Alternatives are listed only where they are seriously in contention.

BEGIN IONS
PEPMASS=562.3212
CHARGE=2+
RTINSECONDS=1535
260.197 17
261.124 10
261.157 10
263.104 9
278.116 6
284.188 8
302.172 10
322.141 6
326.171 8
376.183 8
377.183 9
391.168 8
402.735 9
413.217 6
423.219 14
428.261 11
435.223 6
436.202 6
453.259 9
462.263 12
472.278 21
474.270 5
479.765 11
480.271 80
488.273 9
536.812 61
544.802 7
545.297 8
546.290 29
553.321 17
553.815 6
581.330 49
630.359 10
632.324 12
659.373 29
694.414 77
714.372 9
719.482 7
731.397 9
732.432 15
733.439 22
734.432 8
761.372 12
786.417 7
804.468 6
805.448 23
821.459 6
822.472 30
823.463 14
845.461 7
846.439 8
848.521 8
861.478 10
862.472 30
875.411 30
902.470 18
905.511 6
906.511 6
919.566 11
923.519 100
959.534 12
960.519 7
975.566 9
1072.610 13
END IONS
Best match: SLTQLTGYLK
Probability correct: 99%
Chemical formula: C51H86N12O16
Calculated mass: 1122.6285 Da
Backbone bonds with an ion: 5 of 9
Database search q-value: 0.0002
Neutral mass: 1122.628 Da
Order not fixed by the main ion series: S1-L2, T6-Y8, L9-K10
Annotation:
- 923.519: y8
- 694.414: y6
- 581.330: y5
- 822.472: y7
- 805.448: y7-NH3
- 553.321: prec-H2O++
- 260.197: y2
- 462.263: y8++
- 302.172: b3
- 402.735: y7-H2O++
- 453.259: y8-H2O++
- 846.439: b8-H2O
- 322.141: internal-TGY
- 435.223: internal-LTGY
- 906.511: y8-H2O iso1
- 804.468: y7-H2O
- 905.511: y8-H2O

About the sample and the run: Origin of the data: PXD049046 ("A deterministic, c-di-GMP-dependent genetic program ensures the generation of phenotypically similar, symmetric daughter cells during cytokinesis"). The sample was obtained from Myxococcus xanthus. The sample: material: cells; treatment: biotin 100 µM and cephalexin 35 µg/ml; time: 4 h; medium: 1% CTT liquid medium; extract: streptavidin enrichment of biotinylated proteins, on-bead tryptic digest. Proteolysis: trypsin. Instrument: Orbitrap Exploris 480 (fragmentation by HCD).